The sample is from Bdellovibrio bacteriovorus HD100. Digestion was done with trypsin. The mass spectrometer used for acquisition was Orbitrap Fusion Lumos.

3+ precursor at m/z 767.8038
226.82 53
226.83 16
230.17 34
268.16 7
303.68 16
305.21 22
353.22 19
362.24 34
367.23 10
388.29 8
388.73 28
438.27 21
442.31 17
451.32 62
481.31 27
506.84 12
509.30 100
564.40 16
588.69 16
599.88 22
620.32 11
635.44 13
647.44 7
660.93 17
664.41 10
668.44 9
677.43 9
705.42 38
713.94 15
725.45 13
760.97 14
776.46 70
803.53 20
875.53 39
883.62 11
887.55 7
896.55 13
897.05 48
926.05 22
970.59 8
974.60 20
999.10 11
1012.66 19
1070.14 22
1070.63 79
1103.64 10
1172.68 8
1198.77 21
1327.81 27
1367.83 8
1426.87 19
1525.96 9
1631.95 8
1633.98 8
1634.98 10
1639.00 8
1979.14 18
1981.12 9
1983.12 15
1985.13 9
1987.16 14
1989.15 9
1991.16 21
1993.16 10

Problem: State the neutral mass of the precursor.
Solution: With 1.00728 as the proton mass, (m/z − 1.00728) × 3 = 2300.390 Da.

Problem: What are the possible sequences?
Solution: (tmtpro)-GFPVAVVESVEK(tmtpro)K(tmtpro)
Probability: 0.99

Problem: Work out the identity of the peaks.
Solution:
268.16	internal-PVA
305.21	whole tag
362.24	b1
367.23	internal-PVAV
442.31	y2(2+)
451.32	y1
481.31	a2
506.84	y3(2+)
509.30	b2
599.88	y5(2+)
664.41	y6(2+)
677.43	a4
705.42	b4
713.94	y7(2+)
776.46	b5
875.53	b6
883.62	y2
897.05	y11(2+)
926.05	b12(2+)
970.59	y12(2+)
974.60	b7
1012.66	y3
1103.64	b8
1198.77	y5
1327.81	y6
1426.87	y7

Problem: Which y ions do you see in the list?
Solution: y1, y2, y3, y5, y6, y7, y11 and y12.

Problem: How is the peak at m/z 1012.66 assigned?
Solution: m/z 1012.66 is assigned as y3, that is, the last 3 residues (EKK), charge 1+.

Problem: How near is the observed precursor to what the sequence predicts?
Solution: Calculated m/z 767.8048 implies an error of -1.3 ppm.

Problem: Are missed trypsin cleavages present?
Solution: 1 missed: after K12.